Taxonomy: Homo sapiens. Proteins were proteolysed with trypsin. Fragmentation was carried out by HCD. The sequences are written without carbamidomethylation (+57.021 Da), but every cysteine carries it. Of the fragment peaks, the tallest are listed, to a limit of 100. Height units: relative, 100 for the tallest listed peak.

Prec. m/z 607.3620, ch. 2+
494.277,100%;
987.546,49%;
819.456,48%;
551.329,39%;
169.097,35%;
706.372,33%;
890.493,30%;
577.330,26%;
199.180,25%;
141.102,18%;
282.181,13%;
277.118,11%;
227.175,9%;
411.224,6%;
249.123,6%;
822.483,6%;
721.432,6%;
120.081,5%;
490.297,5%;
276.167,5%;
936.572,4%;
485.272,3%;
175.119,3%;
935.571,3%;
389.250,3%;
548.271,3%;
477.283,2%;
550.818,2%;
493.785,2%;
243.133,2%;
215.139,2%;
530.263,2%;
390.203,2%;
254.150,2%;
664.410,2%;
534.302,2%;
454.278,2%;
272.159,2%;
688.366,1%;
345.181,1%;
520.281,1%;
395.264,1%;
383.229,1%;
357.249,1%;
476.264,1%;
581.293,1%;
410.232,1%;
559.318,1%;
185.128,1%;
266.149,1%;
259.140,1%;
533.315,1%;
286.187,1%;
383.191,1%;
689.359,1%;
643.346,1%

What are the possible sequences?
LLPALQ(deam)STITR (0.99)

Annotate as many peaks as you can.
175.119 -> y1, 276.167 -> y2, 389.250 -> y3, 490.297 -> y4, 577.330 -> y5, 706.372 -> y6, 819.456 -> y7, 410.232 -> y7++, 890.493 -> y8, 987.546 -> y9, 494.277 -> y9++, 550.818 -> y10++, 227.175 -> b2, 395.264 -> b4, 259.140 -> y2-NH3, 559.318 -> y5-H2O, 688.366 -> y6-H2O, 485.272 -> y9-H2O++, 199.180 -> a2, 141.102 -> int(PA-CO), 169.097 -> int(PA), 185.128 -> int(AL), 215.139 -> int(TI), 243.133 -> int(LQ(deam)), 282.181 -> int(LPA), 411.224 -> int(PALQ(deam))

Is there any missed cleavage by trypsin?
There are none.

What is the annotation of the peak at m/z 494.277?
m/z 494.277, ion y9++, the last 9 residues (PALQSTITR), charge 2+.

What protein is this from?
Aldehyde dehydrogenase family 3 member B1 (ALDH3B1, P43353), residues 260 to 270; it is shared, with other genes numbering 1.

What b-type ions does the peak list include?
b2 and b4.